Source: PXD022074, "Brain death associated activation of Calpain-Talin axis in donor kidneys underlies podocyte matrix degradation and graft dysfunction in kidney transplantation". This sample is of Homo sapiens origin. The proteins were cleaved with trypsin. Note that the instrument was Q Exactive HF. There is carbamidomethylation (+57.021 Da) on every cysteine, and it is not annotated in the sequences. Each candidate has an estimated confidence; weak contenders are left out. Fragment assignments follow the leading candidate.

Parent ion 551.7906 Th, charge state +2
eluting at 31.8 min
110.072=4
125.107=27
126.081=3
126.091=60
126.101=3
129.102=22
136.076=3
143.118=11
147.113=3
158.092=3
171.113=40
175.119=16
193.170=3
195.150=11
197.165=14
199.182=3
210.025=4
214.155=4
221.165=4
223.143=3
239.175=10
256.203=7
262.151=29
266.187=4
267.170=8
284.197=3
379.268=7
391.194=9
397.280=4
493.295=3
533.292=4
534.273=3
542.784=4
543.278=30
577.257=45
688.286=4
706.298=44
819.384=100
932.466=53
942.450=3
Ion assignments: [(175.119, "y1+ +R"), (262.151, "y2+ +S"), (391.194, "y3+ +E"), (577.257, "y5+ +GE"), (706.298, "y6+ +E"), (819.384, "y7+ +L"), (932.466, "y8+ +L"), (171.113, "b1+ +[Acetyl]-K"), (284.197, "b2+ +L"), (397.280, "b3+ +L"), (158.092, "y1-NH3+"), (688.286, "y6-H2O+"), (266.187, "b2-H2O+"), (267.170, "b2-NH3+"), (379.268, "b3-H2O+"), (143.118, "a1+"), (256.203, "a2+"), (542.784, "p-H2O++"), (543.278, "p-NH3++")]
Best match: [Acetyl]-KLLEGEESR
Est. probability: 0.90
Could also be: none
Modifications: acetylation on the N-terminus
Calculated mass: 1101.5666 Da
Precursor mass error: +0.0 ppm
Cleavages seen: 7 of 8
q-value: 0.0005
Stretches of unproven order: G5-E6